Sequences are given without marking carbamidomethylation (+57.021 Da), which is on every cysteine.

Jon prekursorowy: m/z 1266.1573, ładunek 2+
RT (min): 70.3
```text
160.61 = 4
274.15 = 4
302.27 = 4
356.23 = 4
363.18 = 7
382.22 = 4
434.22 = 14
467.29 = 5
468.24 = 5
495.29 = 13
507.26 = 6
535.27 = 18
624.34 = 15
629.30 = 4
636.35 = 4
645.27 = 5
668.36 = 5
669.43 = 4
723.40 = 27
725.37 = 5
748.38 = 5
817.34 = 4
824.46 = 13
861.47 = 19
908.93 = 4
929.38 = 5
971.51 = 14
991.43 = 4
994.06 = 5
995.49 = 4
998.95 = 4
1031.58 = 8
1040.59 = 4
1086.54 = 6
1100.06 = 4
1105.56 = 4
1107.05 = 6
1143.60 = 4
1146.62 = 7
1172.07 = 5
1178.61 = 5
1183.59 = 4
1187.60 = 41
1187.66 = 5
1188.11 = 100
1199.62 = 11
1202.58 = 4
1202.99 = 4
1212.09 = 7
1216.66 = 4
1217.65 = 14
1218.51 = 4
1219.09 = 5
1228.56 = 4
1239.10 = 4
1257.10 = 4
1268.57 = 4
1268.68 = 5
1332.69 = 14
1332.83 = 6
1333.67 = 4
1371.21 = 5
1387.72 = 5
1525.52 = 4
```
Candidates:
  GVPQIEVTFDIDANGILNVTATDK at M+1 (0.90)
Formula: C111H180N28O39
Monoisotopic mass: 2529.2962 Da
Matched intensity: 60%
Cleavages seen: 15 of 23
Precursor neutral mass: 2530.300 Da (M+1 peak)
Residues the ladder does not order: G1-V2, P3-I5, A13-N14, G15-I16, N18-V19, T22-K24
Ion assignments: y3 at 363.18, y4 at 434.22, y5 at 535.27, y7 at 748.38, y8 at 861.47, y10 at 1031.58, y12 at 1216.66, y22^2+ at 1187.60, b5 at 495.29, b6 at 624.34, b7 at 723.40, b8 at 824.46, b9 at 971.51, b10 at 1086.54, b11 at 1199.62, y22-H2O^2+ at 1178.61, a5 at 467.29, int(PQIE) at 468.24, int(PQIEVT) at 668.36, y22^2+ 13C at 1188.11

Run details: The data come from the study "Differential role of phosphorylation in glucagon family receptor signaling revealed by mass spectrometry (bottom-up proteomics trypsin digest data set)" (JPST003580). The origin of the sample is Homo sapiens. The sample: strain: FreeStyle 293-F; material: cells; treatment: GIP (1-42); dose: 1 µM; time: 10 min. Protease for the digest: trypsin.